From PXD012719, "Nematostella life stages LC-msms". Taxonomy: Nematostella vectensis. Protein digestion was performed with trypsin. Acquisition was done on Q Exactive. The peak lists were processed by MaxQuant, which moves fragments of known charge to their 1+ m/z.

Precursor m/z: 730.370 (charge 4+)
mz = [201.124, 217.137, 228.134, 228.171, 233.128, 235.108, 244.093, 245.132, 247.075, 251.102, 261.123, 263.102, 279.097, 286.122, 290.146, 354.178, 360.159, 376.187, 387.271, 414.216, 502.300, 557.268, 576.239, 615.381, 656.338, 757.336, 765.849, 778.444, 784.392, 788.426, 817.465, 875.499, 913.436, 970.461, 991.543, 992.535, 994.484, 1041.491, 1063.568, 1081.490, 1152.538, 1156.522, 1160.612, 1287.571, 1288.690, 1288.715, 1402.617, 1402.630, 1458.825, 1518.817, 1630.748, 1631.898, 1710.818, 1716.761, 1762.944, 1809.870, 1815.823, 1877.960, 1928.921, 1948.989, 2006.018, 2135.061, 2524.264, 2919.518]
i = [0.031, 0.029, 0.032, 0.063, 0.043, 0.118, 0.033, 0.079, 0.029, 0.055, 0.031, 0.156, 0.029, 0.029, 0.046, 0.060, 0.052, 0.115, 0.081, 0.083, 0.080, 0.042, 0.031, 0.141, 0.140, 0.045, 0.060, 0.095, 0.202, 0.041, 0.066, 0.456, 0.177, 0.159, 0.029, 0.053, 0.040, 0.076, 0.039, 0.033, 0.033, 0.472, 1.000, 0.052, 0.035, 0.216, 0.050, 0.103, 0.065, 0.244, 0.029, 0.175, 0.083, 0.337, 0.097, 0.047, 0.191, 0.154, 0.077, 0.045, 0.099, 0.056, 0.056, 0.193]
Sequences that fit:
1. AVDRDVQEGADMLMVKPGMPYLDIVR: confident
Modified residues: none
Matched intensity: 69%
Neutral mass: 2917.451 Da
Residues whose order the peaks leave open: A1-D5, M14-V15, G18-M19, I24-R26
Ions assigned: 387.271 = y3, 502.300 = y4, 615.381 = y5, 778.444 = y6, 875.499 = y7, 1063.568 = y9, 1160.612 = y10, 1288.715 = y11, 1518.817 = y13, 1631.898 = y14, 1762.944 = y15, 1877.960 = y16, 1948.989 = y17, 2006.018 = y18, 2135.061 = y19, 557.268 = b5, 656.338 = b6, 784.392 = b7, 913.436 = b8, 970.461 = b9, 1041.491 = b10, 1156.522 = b11, 1287.571 = b12, 1630.748 = b15, 1152.538 = b21^2+, 757.336 = b14-18^2+, 217.137 = ML-28 internal, 228.134 = VQ internal, 228.171 = VK internal, 233.128 = PY-28 internal, 244.093 = GAD internal, 245.132 = ML internal, 247.075 = DM internal, 261.123 = PY internal, 286.122 = PGM internal, 360.159 = DML internal, 414.216 = KPGM internal